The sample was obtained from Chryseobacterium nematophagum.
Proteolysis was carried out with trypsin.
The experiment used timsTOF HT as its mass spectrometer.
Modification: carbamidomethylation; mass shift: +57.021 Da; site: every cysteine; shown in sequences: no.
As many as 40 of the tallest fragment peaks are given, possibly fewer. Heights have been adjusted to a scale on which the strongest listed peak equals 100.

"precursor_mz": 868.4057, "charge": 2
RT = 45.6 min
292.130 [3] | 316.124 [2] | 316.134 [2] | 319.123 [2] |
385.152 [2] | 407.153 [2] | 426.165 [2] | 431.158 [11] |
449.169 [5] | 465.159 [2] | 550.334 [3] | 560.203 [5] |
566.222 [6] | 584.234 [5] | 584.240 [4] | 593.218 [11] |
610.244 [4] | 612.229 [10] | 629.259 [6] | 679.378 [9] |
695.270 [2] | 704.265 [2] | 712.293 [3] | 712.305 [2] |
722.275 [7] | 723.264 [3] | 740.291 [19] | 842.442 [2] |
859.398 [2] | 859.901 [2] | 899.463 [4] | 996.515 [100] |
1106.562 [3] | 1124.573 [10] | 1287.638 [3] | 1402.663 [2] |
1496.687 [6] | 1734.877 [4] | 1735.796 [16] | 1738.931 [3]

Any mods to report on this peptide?
No, none to report.

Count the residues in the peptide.
Residues: 14.

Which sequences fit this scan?
EGFDYQPGYEYVLR (99%)

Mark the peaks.
mz,ion
550.334,y4
679.378,y5
842.442,y6
899.463,y7
996.515,y8
1124.573,y9
1287.638,y10
1402.663,y11
449.169,b4
612.229,b5
740.291,b6
1106.562,y9-H2O
431.158,b4-H2O
722.275,b6-H2O
723.264,b6-NH3
584.234,a5
712.293,a6
859.398,p-H2O(2+)
1735.796,p
292.130,internal YQ
407.153,internal DYQ
426.165,internal FDY
859.901,p-H2O(2+) isotope

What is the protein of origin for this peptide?
DUF4377 domain-containing protein (D1632_13640, A0A3M7LC77), residues 29 to 42.

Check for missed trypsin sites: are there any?
No, none.